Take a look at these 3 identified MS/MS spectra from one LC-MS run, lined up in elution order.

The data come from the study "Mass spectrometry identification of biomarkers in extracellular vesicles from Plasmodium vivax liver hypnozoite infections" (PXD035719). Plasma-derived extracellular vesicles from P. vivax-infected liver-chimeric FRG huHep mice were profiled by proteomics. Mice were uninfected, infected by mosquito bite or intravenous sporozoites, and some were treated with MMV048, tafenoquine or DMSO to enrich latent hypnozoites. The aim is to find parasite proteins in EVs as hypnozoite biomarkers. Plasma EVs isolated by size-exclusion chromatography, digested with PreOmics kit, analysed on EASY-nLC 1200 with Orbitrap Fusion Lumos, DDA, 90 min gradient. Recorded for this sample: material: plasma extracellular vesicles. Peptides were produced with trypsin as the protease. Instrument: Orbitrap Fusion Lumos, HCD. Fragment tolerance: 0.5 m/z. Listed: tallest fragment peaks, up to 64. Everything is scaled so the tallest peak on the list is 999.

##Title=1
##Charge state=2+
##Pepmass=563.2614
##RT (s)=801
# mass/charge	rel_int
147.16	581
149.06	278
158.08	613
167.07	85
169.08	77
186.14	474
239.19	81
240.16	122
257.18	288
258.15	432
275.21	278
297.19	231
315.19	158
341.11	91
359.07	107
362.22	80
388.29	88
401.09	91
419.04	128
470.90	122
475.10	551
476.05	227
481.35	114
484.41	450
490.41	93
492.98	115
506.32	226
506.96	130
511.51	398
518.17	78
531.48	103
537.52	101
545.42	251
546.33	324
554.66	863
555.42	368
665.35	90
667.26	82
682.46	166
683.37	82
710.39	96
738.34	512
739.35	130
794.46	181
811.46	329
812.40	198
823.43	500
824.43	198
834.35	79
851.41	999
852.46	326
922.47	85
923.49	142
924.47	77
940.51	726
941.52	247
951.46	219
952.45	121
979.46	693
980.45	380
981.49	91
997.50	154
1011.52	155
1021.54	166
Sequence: NAEENSAIQK with a sodium ion in place of a proton (+21.982 Da); the site is not settled
Estimated confidence: 90%
Precursor neutral mass: 1124.508 Da
Annotation:
b8+	851.41
prec-H2O++	554.66
y8+	940.51
b9+	979.46
a2+	158.08
y1+	147.16
b7+	738.34
b2+	186.14
y2-NH3+	258.15
b9+ isotope	980.45
y7+	811.46
b8+ isotope	852.46
y5+	546.33
y2-H2O+	257.18
y2+	275.21
y8+ isotope	941.52
b3-H2O+	297.19
y9++	506.32
a9+	951.46
y7+ isotope	812.40
y7-NH3+	794.46
b3+	315.19
y9+	1011.52
y8-NH3+	923.49
b7+ isotope	739.35
y8++	470.90
y3+	388.29
y8-H2O+	922.47
b6+	667.26
b8-NH3+	834.35
y8-NH3+ isotope	924.47
b2-NH3+	169.08

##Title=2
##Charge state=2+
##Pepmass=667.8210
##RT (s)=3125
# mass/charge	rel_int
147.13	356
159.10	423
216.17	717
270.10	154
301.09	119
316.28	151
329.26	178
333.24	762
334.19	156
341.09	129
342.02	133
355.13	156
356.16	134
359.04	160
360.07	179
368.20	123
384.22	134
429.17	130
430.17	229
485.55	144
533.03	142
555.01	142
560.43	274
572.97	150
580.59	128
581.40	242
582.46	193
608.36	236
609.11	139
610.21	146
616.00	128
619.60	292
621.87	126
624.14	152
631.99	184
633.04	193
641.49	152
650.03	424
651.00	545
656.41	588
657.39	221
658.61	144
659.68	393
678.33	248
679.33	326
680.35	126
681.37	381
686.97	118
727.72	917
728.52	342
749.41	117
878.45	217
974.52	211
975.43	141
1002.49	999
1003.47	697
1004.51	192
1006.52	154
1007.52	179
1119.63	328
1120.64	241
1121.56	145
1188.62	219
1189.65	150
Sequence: SQLQEAPPEWK and a sodium ion in place of a proton (+21.982 Da), position not fixed by the fragments
Estimated confidence: 90%
Precursor neutral mass: 1333.627 Da
Annotation:
b9+	1002.49
y2+	333.24
b2+	216.17
b9+ isotope	1003.47
W immonium	159.10
prec-NH3++	659.68
y1+	147.13
y9+	1119.63
y9++	560.43
y5+	678.33
y4+	581.40
y9+ isotope	1120.64
b10+	1188.62
y7+	878.45
a9+	974.52
b3+	329.26
y8+	1006.52
b10+ isotope	1189.65
y6+	749.41

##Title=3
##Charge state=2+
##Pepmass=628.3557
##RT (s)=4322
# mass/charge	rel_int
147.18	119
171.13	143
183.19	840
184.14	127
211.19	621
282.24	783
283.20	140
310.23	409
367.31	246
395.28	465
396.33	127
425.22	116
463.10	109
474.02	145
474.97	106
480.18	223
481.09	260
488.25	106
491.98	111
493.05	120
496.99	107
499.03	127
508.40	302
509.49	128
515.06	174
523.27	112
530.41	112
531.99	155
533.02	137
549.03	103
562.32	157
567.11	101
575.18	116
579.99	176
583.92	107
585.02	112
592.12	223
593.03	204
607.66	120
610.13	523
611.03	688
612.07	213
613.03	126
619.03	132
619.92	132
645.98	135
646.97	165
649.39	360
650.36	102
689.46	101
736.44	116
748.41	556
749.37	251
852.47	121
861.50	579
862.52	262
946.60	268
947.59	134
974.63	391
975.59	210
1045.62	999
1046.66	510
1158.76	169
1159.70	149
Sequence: PLALIVSHDYK
Estimated confidence: 99%
Calculated mass: 1254.6972 Da | Precursor neutral mass: 1254.697 Da | Order taken from the database: none
Annotation:
y9+	1045.62
a2+	183.19
b3+	282.24
b2+	211.19
y7+	861.50
y6+	748.41
y9+ isotope	1046.66
b4+	395.28
y2+	310.23
y8+	974.63
y5+	649.39
b5+	508.40
b9+	946.60
y7+ isotope	862.52
y6+ isotope	749.37
a4+	367.31
y8+ isotope	975.59
y10++	579.99
y10+	1158.76
y4+	562.32
y10+ isotope	1159.70
b9++	474.02
b9+ isotope	947.59
b5+ isotope	509.49
b4+ isotope	396.33
y1+	147.18
y3+	425.22
y5+ isotope	650.36